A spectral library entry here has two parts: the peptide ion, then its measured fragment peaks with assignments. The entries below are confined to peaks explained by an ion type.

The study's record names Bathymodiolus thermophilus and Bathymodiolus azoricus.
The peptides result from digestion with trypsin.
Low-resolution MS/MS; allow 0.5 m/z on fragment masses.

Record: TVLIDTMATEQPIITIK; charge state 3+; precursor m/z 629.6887
361.43 <36> [y3+]
474.17 <20> [b9++ or y4+]
529.49 <54> [b10-H2O++]
684.55 <96> [y6+]
685.55 <29> [y6+ isotope]
764.10 <15> [b14++]
774.52 <14> [b7+]
812.68 <36> [y7+]
844.29 <100> [y15++]
862.27 <24> [b16-H2O++]
871.09 <18> [b16++]
928.54 <20> [b9-H2O+]
941.61 <15> [y8+]
Certainty: very strong

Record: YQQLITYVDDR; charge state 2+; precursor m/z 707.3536
292.18 <21> [b2+]
405.22 <14> [y3+]
420.29 <15> [b3+]
504.37 <31> [y4+]
533.36 <21> [b4+]
618.41 <14> [a5+]
646.42 <54> [b5+]
667.36 <41> [y5+]
668.47 <17> [y5+ isotope]
698.03 <81> [precursor-H2O++]
747.52 <12> [b6+]
768.33 <100> [y6+]
769.24 <20> [y6+ isotope]
881.47 <50> [y7+]
882.45 <17> [y7+ isotope]
994.55 <60> [y8+]
995.60 <18> [y8+ isotope]
1122.54 <56> [y9+]
1123.49 <28> [y9+ isotope]
Certainty: very strong

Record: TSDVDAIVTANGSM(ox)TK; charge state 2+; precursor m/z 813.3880
395.25 <7> [y3+]
518.26 <9> [b5+]
539.22 <17> [y5+]
571.21 <11> [b6-H2O+]
589.32 <16> [b6+]
653.32 <37> [y6+]
654.34 <14> [y6+ isotope]
684.34 <20> [b7-H2O+]
702.34 <38> [b7+]
703.41 <9> [b7+ isotope]
724.33 <32> [y7+]
725.29 <10> [y7+ isotope]
783.41 <17> [b8-H2O+]
801.42 <36> [b8+]
802.44 <9> [b8+ isotope]
804.36 <17> [precursor-H2O++]
825.36 <58> [y8+]
826.38 <24> [y8+ isotope]
884.48 <9> [b9-H2O+]
902.48 <13> [b9+]
907.39 <11> [y9-NH3+]
924.47 <100> [y9+]
925.39 <36> [y9+ isotope]
955.45 <15> [b10-H2O+]
973.42 <14> [b10+]
1037.50 <24> [y10+]
1038.46 <14> [y10+ isotope]
1087.50 <6> [b11+]
1108.59 <10> [y11+]
1109.55 <9> [y11+ isotope]
1223.59 <16> [y12+]
1224.68 <9> [y12+ isotope]
1378.61 <10> [b14+]
Certainty: very strong